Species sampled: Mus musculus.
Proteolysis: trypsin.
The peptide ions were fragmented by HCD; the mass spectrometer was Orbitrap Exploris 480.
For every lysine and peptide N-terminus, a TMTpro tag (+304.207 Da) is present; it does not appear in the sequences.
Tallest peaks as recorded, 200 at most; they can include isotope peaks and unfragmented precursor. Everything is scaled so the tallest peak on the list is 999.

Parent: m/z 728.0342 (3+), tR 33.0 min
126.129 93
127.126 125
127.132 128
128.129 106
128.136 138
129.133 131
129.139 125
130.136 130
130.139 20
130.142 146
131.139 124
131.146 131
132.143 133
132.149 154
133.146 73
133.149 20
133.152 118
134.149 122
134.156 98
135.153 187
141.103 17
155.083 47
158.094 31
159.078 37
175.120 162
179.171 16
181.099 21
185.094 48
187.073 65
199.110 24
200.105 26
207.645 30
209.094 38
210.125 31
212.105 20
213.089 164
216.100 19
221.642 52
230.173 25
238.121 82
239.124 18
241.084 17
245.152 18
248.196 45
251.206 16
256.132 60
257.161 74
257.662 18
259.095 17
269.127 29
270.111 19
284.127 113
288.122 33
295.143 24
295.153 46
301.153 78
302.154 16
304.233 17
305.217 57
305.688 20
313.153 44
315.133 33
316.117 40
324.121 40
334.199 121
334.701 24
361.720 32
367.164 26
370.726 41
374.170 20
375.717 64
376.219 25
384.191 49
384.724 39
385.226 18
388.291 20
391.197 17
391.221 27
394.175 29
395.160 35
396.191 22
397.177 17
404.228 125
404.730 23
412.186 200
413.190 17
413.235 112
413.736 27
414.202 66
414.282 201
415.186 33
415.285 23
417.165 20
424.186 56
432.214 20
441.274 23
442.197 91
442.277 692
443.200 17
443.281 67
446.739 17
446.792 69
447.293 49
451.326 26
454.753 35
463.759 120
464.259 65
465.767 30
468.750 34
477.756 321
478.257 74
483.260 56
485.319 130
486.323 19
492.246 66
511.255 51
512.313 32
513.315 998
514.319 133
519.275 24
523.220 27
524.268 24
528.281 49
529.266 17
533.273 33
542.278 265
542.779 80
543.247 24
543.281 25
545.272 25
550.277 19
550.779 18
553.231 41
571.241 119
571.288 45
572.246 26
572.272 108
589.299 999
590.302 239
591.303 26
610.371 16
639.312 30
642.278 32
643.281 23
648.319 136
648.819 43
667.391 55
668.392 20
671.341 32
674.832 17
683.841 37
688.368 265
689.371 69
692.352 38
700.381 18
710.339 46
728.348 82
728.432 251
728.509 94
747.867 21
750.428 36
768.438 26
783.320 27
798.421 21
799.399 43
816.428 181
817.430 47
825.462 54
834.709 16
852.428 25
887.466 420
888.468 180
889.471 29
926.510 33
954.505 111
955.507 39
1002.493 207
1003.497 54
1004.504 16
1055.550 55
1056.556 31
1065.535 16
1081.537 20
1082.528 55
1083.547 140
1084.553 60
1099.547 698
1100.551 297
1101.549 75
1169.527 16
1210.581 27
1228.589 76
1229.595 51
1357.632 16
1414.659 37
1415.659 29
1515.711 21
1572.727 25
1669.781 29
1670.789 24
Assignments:
175.120 → y1
391.197 → y3
492.246 → y4
589.299 → y5
295.153 → y5^2
688.368 → y6
816.428 → y7
887.466 → y8
1002.493 → y9
1099.547 → y10
550.277 → y10^2
1228.589 → y11
1357.632 → y12
1414.659 → y13
1515.711 → y14
1572.727 → y15
1669.781 → y16
442.277 → b1
221.642 → b1^2
513.315 → b2
257.161 → b2^2
610.371 → b3
305.688 → b3^2
667.391 → b4
334.199 → b4^2
768.438 → b5
384.724 → b5^2
825.462 → b6
413.235 → b6^2
954.505 → b7
477.756 → b7^2
1083.547 → b8
542.278 → b8^2
648.319 → b10^2
683.841 → b11^2
747.867 → b12^2
158.094 → y1-17
374.170 → y3-17
571.288 → y5-18
572.272 → y5-17
671.341 → y6-17
798.421 → y7-18
799.399 → y7-17
1081.537 → y10-18
1082.528 → y10-17
1210.581 → y11-18
750.428 → b5-18
375.717 → b5-18^2
404.228 → b6-18^2
468.750 → b7-18^2
1065.535 → b8-18
533.273 → b8-18^2
639.312 → b10-18^2
674.832 → b11-18^2
414.282 → a1
485.319 → a2
926.510 → a7
1055.550 → a8
155.083 → int. PG
159.078 → int. GT
181.099 → int. PT-18
185.094 → int. PD-28
187.073 → int. GE
199.110 → int. PT
200.105 → int. AQ
213.089 → int. PD
216.100 → int. GTG
238.121 → int. PGT-18
241.084 → int. EE-18
256.132 → int. PGT
259.095 → int. EE
270.111 → int. TGE-18
284.127 → int. PDA
288.122 → int. TGE
313.153 → int. PGTG
315.133 → int. DAQ
316.117 → int. GEE
412.186 → int. PDAQ
414.202 → int. DAQV
415.186 → int. PTSE
417.165 → int. TGEE
442.197 → int. PGTGE
511.255 → int. PDAQV
571.241 → int. PGTGEE
305.217 → whole tag
126.129 → reporter ion
127.126 → reporter ion
127.132 → reporter ion
128.129 → reporter ion
128.136 → reporter ion
129.133 → reporter ion
129.139 → reporter ion
130.136 → reporter ion
130.139 → reporter ion
130.142 → reporter ion
131.139 → reporter ion
131.146 → reporter ion
132.143 → reporter ion
132.149 → reporter ion
133.146 → reporter ion
133.149 → reporter ion
133.152 → reporter ion
134.149 → reporter ion
134.156 → reporter ion
135.153 → reporter ion
239.124 → int. PGT-18 isotope
257.662 → b2^2 isotope
334.701 → b4^2 isotope
376.219 → b5-18^2 isotope
385.226 → b5^2 isotope
404.730 → b6-18^2 isotope
413.190 → int. PDAQ isotope
413.736 → b6^2 isotope
415.285 → a1 isotope
443.200 → int. PGTGE isotope
443.281 → b1 isotope
478.257 → b7^2 isotope
486.323 → a2 isotope
514.319 → b2 isotope
542.779 → b8^2 isotope
543.281 → b8^2 2nd isotope
550.779 → y10^2 isotope
572.246 → int. PGTGEE isotope
590.302 → y5 isotope
591.303 → y5 2nd isotope
648.819 → b10^2 isotope
668.392 → b4 isotope
689.371 → y6 isotope
817.430 → y7 isotope
888.468 → y8 isotope
889.471 → y8 2nd isotope
955.507 → b7 isotope
1003.497 → y9 isotope
1004.504 → y9 2nd isotope
1056.556 → a8 isotope
1084.553 → b8 isotope
1100.551 → y10 isotope
1101.549 → y10 2nd isotope
1229.595 → y11 isotope
1415.659 → y13 isotope
1670.789 → y16 isotope
Rank 1: HAPGTGEEPDAQVPTSER
Confidence in the match: firm
PTMs: only the fixed ones | Theoretical neutral mass: 2181.0623 Da | Bonds covered: 16 of 17 | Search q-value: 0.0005 | Source protein: Immunoglobulin superfamily containing leucine-rich repeat protein 2 (Islr2, Q5RKR3) | Taxon: Mus musculus | Precursor neutral mass: 2181.081 Da